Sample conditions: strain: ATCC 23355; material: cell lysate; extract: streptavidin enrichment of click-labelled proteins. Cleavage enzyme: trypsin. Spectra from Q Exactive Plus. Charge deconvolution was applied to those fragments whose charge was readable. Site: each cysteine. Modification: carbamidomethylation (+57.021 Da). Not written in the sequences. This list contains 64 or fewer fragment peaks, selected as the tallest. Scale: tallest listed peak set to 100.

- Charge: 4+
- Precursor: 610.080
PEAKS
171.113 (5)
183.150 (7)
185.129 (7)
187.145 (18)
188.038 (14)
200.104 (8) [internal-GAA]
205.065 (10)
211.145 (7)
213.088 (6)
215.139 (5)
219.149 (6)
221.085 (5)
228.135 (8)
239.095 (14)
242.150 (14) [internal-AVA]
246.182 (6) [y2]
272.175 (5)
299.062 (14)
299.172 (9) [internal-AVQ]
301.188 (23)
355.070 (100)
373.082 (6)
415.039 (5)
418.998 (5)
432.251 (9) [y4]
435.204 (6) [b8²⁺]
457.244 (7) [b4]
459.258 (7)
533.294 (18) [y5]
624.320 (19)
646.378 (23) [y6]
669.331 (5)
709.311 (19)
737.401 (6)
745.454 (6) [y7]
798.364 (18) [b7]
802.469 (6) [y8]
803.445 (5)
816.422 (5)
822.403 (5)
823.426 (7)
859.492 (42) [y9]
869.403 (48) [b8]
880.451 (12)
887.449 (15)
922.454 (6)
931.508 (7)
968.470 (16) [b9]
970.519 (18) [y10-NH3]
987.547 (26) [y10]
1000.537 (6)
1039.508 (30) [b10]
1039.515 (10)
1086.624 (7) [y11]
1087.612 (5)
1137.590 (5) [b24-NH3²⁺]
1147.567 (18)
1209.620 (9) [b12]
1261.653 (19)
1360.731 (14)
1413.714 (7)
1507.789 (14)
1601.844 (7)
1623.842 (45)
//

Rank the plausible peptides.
{"KDVNPDEAVAIGAAVQGGVLTGEVK": "99%"}

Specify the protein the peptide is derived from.
Chaperone protein DnaK (dnaK, A0A156Q0I9), residues 363 to 387.